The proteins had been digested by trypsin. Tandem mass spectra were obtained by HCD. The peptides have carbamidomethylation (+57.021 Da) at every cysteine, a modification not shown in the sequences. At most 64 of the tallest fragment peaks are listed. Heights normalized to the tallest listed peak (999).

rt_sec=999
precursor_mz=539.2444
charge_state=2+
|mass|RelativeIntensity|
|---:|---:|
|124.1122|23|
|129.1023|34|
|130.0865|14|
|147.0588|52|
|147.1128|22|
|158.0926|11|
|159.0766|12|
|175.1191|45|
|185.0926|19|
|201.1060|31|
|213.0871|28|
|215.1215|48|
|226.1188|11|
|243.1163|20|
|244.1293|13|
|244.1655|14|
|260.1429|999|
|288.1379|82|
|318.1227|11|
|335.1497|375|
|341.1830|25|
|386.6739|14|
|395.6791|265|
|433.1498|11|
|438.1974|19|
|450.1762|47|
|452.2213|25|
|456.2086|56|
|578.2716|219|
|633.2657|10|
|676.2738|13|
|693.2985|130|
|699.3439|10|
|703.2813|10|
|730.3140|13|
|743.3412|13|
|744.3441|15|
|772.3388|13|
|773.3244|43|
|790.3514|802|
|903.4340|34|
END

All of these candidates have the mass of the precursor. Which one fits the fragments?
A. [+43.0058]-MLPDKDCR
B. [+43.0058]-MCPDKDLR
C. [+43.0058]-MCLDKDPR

[+43.0058]-MLPDKDCR, choice A.

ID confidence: high, 99%
Peak assignments:
147.0588,a1
158.0926,y1-NH3
175.1191,y1
185.0926,int PD-CO
213.0871,int PD
244.1293,int DK
260.1429,a2
288.1379,b2
318.1227,y2-NH3
335.1497,y2
341.1830,int PDK
386.6739,y6-H2O++
395.6791,y6++
433.1498,y3-NH3
450.1762,y3
452.2213,y7++
456.2086,int PDKD
578.2716,y4
676.2738,y5-NH3
693.2985,y5
743.3412,b6
772.3388,y6-H2O
773.3244,y6-NH3
790.3514,y6
903.4340,y7